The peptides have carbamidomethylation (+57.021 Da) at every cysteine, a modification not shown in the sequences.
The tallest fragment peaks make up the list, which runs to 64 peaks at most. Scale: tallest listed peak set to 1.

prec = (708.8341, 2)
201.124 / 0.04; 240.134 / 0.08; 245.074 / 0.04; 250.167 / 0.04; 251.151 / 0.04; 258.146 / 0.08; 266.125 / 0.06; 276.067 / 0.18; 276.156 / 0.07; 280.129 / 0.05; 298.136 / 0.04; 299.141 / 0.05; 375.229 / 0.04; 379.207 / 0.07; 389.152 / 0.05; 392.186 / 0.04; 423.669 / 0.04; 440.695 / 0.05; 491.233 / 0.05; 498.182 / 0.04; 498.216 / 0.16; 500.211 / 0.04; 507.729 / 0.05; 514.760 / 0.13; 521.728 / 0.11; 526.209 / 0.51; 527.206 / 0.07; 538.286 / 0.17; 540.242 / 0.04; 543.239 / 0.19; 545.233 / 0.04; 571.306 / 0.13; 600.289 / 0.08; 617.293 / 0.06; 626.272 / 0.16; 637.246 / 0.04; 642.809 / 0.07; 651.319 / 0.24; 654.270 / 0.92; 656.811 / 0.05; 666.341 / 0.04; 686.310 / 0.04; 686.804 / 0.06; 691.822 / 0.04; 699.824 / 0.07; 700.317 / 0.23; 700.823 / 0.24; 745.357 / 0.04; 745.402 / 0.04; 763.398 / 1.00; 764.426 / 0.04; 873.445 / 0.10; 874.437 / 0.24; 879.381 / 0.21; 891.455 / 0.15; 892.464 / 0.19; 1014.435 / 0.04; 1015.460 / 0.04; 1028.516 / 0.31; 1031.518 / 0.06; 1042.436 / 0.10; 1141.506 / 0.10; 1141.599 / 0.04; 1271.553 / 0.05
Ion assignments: int LH (251.15); y2-H2O (258.15); int HQ (266.13); b2 (276.07); y2 (276.16); y3 (375.23); int LHQ (379.21); b3 (389.15); int HQPQ (491.23); a4 (498.22); y8 2+ (514.76); b8 2+ (521.73); b4 (526.21); y4 (538.29); y9 2+ (571.31); int PQYVE (617.29); a5 (626.27); b5-NH3 (637.25); y10-NH3 2+ (642.81); y10 2+ (651.32); b5 (654.27); y5 (666.34); p-H2O 2+ (699.82); p-NH3 2+ (700.32); p-NH3 2+ iso1 (700.82); y6-H2O (745.40); y6 (763.40); y7-H2O (873.45); y7-NH3 (874.44); b7 (879.38); y7 (891.46); y8 (1028.52); b8 (1042.44); b9 (1141.51); y9 (1141.60)
Peptide call: DCLHQPQYVEK (confident)
Modified residues: only the fixed ones
Monoisotopic mass: 1415.6503 Da
Precursor mass error: +2.3 ppm
Matched intensity: 79%
Bond coverage: 9 of 10
Measured neutral mass: 1415.654 Da

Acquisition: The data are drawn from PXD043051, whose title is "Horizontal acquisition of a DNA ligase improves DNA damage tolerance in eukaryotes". Derived from Adineta vaga. Digestion: trypsin. MS/MS acquired on timsTOF Pro.